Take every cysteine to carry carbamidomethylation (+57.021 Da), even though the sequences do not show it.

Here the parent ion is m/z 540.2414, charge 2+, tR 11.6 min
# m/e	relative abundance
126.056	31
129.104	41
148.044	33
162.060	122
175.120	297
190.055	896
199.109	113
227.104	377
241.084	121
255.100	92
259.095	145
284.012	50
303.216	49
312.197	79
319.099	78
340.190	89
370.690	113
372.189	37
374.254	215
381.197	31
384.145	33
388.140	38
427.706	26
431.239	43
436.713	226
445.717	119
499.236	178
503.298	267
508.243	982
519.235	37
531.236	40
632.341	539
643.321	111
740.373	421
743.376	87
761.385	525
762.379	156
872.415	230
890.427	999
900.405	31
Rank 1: [Acetyl]-M[Oxidation]EEEEAKR (99%)
Mods: acetylation on the N-terminus and oxidation on M1
Chemical formula: C42H70N12O19S
Precursor mass error: +7.5 ppm
Intensity explained: 76%
Bond coverage: 7 of 7
Source protein: Sodium/calcium exchanger 3 (SLC8A3, P57103)
Location: 644-651
Species: Homo sapiens
Measured neutral mass: 1078.468 Da
Residues the ladder does not order: none
Assigned peaks: 175.120 (y1 +R); 303.216 (y2 +K); 374.254 (y3 +A); 503.298 (y4 +E); 632.341 (y5 +E); 761.385 (y6 +E); 381.197 (y6++); 890.427 (y7 +E); 445.717 (y7++); 190.055 (b1 +[Acetyl]-M[Oxidation]); 319.099 (b2 +E); 743.376 (y6-H2O); 372.189 (y6-H2O++); 872.415 (y7-H2O); 436.713 (y7-H2O++); 255.100 (b2-CH4SO); 384.145 (b3-CH4SO); 162.060 (a1); 508.243 (p-CH4SO++); 531.236 (p-H2O++); 241.084 (EE-H2O internal); 259.095 (EE internal); 388.140 (EEE internal)

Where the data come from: The sample comes from Homo sapiens. Frag. method: HCD.